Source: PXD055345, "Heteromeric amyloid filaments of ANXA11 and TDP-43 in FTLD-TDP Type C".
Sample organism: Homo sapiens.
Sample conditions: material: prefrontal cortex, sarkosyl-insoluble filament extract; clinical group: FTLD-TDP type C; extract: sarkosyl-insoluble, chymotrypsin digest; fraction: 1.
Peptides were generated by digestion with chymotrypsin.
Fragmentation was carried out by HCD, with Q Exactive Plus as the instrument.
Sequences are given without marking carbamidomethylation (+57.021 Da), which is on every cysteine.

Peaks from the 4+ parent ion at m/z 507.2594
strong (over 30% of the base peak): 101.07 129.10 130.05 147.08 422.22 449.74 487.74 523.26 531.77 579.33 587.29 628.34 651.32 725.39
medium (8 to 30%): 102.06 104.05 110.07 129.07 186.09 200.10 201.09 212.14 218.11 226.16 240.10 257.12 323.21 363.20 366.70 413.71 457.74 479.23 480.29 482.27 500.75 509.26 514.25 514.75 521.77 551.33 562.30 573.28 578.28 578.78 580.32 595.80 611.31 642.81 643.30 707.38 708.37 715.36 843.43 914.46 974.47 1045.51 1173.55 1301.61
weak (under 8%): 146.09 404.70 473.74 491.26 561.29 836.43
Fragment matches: {"y1 +Q": 147.08, "y2 +A": 218.11, "y6": 628.34, "y7 +P": 725.39, "y7(2+)": 363.20, "y9(2+) +QQ": 491.26, "b7": 843.43, "b7(2+)": 422.22, "b8 +M": 974.47, "b8(2+)": 487.74, "b9 +A": 1045.51, "b9(2+)": 523.26, "b10(2+) +Q": 587.29, "b11(2+) +Q": 651.32, "y1-H2O": 129.07, "y1-NH3": 130.05, "y2-H2O": 200.10, "y2-NH3": 201.09, "y6-NH3": 611.31, "y7-NH3": 708.37, "y8-NH3": 836.43, "b7-NH3(2+)": 413.71, "b8-NH3(2+)": 479.23, "b9-H2O(2+)": 514.25, "b9-NH3(2+)": 514.75, "b10-H2O(2+)": 578.28, "b10-NH3(2+)": 578.78, "b11-NH3(2+)": 642.81, "int(GQ)": 186.09, "int(PK)": 226.16, "int(QQ)": 257.12, "int(PPK)": 323.21, "int(PPKGQA)": 579.33, "imm. Q": 101.07, "imm. E": 102.06, "imm. M": 104.05}
ID: KARTEEQMAQQPPKGQAQ [near certain]
Modified residues: none | Formula: C83H140N28O29S | Theoretical neutral mass: 2025.0062 Da | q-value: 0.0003 | Organism: Homo sapiens | Cleavage: one end was not made by the enzyme